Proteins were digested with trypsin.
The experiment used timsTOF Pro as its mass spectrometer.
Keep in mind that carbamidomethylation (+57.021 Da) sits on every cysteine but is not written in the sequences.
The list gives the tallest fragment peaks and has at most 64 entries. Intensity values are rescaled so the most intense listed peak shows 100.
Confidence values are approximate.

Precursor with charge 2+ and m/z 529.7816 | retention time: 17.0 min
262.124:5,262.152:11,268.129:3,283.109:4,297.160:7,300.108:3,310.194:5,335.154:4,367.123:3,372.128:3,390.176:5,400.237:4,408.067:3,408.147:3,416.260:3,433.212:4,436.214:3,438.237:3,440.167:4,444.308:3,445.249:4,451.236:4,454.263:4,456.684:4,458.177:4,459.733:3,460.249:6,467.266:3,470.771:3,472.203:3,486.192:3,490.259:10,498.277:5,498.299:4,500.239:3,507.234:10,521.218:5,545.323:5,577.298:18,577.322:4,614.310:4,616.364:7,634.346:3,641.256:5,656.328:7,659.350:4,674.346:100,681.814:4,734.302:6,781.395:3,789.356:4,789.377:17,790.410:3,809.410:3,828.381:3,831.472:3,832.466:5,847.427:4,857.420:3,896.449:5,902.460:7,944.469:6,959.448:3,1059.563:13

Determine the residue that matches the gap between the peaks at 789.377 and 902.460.
Difference 113.083, in line with leucine or isoleucine (L/I) (residue mass 113.084).

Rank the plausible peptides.
GVLDPSIDSR [near certain]

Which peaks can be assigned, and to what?
y2 = 262.152, y4 = 490.259, int PSIDS = 500.239, y5 = 577.298, y6-H2O = 656.328, y6 = 674.346, y7 = 789.377, y8 = 902.460

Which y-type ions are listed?
y2, y4, y5, y6, y7 and y8.

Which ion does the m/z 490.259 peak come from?
The ion y4 gives the peak at m/z 490.259; it corresponds to the last 4 residues (IDSR), charge 1+.

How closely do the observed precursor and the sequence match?
From the calculated m/z, 529.7775, an error of +7.8 ppm follows.

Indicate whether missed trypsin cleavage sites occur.
No missed sites.